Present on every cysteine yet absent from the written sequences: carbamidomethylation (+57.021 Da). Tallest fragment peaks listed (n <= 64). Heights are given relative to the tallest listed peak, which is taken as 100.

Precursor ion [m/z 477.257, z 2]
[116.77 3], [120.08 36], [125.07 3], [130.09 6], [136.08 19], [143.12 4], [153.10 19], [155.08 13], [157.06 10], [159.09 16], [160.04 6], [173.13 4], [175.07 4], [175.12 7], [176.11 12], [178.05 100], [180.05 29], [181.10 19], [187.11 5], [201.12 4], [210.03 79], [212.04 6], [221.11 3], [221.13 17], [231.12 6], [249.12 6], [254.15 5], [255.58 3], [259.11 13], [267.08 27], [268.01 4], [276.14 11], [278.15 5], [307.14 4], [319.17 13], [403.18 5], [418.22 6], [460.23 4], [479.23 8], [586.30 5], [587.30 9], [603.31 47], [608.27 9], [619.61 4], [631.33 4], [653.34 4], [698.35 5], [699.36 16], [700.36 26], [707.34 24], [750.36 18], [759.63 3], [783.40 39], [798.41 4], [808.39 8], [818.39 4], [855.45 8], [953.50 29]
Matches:
  PGVPGELER (confidence 50%)
  something else (confidence 50%)
Observed mass: 952.499 Da
Assigned peaks:
  175.12 y1
  603.31 y5
  700.36 y6
  155.08 b2
  254.15 b3
  953.50 parent

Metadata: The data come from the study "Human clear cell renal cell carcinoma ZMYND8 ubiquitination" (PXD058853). The sample comes from Homo sapiens. Sample conditions: strain: HEK293T; material: cell lysate immunoprecipitate; genotype: overexpression of tagged ZMYND8, ubiquitin and SPOP. enzyme=trypsin. Analysis was carried out on LTQ Orbitrap Elite. Fragment peaks have been charge-reduced to 1+ wherever their charge could be determined.